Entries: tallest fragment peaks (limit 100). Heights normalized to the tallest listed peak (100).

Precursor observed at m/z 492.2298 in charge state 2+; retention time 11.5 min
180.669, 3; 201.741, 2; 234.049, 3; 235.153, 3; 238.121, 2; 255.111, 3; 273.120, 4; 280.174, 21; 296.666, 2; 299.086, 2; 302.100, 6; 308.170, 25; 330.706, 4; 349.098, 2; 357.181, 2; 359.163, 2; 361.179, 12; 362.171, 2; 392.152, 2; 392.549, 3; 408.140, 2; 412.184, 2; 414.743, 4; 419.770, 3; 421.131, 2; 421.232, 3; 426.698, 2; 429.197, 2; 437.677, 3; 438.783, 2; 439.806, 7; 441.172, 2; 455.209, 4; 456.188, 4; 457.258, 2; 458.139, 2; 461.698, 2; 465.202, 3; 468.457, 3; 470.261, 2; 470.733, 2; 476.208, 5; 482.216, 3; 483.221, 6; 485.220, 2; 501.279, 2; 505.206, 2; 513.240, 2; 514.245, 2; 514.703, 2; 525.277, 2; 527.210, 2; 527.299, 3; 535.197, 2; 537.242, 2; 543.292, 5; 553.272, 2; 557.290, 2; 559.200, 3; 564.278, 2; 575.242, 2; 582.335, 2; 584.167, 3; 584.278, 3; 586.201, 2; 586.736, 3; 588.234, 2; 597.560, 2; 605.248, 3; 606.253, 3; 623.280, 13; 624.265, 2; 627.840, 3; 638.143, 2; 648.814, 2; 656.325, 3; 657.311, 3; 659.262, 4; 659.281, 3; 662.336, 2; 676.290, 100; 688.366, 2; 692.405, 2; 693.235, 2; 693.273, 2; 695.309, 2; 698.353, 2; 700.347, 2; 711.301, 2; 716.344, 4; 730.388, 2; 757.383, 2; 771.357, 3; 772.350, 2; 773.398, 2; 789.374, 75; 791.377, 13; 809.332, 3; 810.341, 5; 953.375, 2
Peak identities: [(361.179, "y3 +ADR"), (476.208, "y4 +D"), (605.248, "y5 +E"), (676.290, "y6 +A"), (789.374, "y7 +I"), (308.170, "b2 +H(+57.02)I"), (623.280, "b5 +AED"), (809.332, "b7 +AD"), (273.120, "y2-NH3"), (588.234, "y5-NH3"), (659.262, "y6-NH3"), (771.357, "y7-H2O"), (772.350, "y7-NH3"), (280.174, "a2"), (483.221, "precursor-H2O^2"), (429.197, "internal-IAED")]
Top candidate: H(+57.02)IAEDADR
Confidence in the match: low, 50%
Alternatives: (+57.02)-HIAEDADR (low, 40%)
Same sequence; the site is what is uncertain.
From protein: Tropomyosin alpha-1 chain (TPM1, P09493)
Residues: 153-160
Observed mass: 982.445 Da

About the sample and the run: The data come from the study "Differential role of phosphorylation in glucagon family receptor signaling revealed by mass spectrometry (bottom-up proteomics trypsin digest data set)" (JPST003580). Source species: Homo sapiens. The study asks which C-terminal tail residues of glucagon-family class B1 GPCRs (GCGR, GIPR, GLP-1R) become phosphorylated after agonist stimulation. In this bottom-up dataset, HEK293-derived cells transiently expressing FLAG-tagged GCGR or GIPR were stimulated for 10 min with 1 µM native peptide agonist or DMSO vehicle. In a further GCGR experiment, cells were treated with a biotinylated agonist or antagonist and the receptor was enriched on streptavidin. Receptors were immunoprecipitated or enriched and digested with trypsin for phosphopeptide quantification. Protein digestion was performed with trypsin.